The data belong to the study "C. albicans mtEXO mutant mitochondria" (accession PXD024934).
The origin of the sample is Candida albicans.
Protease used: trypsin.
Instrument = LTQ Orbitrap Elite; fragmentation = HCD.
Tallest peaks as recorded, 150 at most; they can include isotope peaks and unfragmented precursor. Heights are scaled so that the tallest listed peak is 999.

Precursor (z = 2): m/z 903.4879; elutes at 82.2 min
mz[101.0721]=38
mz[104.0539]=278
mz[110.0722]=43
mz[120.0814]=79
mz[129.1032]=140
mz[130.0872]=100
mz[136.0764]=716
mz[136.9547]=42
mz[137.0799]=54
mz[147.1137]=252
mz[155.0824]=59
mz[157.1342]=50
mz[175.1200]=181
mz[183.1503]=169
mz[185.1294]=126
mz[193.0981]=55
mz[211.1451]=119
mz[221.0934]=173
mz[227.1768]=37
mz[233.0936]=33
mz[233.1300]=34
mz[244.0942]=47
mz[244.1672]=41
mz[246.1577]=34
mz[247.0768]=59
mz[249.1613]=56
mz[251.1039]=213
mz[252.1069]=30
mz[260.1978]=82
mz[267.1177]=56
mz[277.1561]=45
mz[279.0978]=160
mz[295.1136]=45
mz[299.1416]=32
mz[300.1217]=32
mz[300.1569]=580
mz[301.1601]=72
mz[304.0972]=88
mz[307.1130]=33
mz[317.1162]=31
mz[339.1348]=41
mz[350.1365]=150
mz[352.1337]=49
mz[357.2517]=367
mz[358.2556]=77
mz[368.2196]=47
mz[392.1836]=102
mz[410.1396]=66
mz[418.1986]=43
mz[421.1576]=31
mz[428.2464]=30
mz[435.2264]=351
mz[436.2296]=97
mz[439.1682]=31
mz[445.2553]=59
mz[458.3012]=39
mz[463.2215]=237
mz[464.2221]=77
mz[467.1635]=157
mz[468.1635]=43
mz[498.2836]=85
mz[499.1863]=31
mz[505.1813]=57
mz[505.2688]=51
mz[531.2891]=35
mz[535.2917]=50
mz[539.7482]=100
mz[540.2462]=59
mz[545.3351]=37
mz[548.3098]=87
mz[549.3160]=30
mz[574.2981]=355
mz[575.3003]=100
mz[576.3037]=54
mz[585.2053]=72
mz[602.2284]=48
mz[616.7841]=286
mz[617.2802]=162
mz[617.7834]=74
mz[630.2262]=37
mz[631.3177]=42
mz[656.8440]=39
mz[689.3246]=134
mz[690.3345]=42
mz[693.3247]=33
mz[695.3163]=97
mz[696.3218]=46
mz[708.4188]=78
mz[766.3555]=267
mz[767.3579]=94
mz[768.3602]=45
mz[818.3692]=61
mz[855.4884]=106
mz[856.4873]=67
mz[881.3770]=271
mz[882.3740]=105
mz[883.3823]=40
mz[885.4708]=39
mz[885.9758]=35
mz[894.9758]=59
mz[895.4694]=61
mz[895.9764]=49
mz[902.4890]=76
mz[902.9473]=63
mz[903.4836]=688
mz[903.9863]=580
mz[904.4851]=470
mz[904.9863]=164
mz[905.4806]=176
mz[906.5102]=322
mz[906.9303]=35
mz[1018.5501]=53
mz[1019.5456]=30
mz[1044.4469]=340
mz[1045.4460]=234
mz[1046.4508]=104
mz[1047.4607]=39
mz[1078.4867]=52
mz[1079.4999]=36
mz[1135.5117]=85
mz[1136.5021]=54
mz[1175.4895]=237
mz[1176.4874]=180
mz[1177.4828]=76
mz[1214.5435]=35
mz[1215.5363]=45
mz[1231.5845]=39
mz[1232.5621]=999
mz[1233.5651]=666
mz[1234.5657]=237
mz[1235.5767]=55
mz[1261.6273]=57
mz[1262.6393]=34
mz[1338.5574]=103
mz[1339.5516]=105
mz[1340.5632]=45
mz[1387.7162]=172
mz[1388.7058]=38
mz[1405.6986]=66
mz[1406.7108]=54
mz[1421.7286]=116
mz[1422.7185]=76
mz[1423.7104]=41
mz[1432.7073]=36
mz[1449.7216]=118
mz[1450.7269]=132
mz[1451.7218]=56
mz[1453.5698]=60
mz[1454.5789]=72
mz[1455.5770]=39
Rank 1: RGLGNPLFYNESTPIK
Certainty: 99%
Mods: none
Theoretical neutral mass: 1804.9472 Da
Mass error: +7.8 ppm
Share of listed intensity explained: 29%
Backbone bonds with an ion: 9 of 15
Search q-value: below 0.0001
Precursor neutral mass: 1804.961 Da
Order not shown by the fragments: R1-N5, P6-L7, N10-E11
Peak annotations:
| m/z | ion |
|---|---|
| 136.0764 | imm Y |
| 903.4836 | parent++ |
| 903.9863 | parent++ isotope |
| 904.4851 | parent++ 2nd isotope |
| 357.2517 | y3 |
| 147.1137 | y1 |
| 904.9863 | parent++ 3rd isotope |
| 129.1032 | y1-H2O |
| 1450.7269 | b13 isotope |
| 1449.7216 | b13 |
| 1421.7286 | a13 |
| 855.4884 | b8 |
| 130.0872 | y1-NH3 |
| 498.2836 | b5 |
| 260.1978 | y2 |
| 120.0814 | imm F |
| 708.4188 | b7 |
| 358.2556 | y3 isotope |
| 856.4873 | b8 isotope |
| 1405.6986 | y12-NH3 |
| 895.4694 | parent-NH3++ isotope |
| 894.9758 | parent-NH3++ |
| 1261.6273 | b11 |
| 1451.7218 | b13 2nd isotope |
| 1406.7108 | y12-NH3 isotope |
| 137.0799 | imm Y isotope |
| 1018.5501 | b9 |
| 895.9764 | parent-NH3++ 2nd isotope |
| 631.3177 | b11++ |
| 458.3012 | y4 |
| 545.3351 | y5 |
| 1432.7073 | b13-NH3 |
| 1262.6393 | b11 isotope |
| 1019.5456 | b9 isotope |
| 428.2464 | b8++ |